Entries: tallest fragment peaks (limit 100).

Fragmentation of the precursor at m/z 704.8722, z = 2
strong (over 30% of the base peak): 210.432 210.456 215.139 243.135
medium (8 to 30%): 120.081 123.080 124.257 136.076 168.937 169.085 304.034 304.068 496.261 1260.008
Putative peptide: LEVDEITLWYK 0.60
Matched peaks:
mz,ion
496.26,y3
243.14,b2
215.14,a2
136.08,imm(Y)

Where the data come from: Enzymatic digestion was performed using trypsin. Data were collected on Q Exactive HF.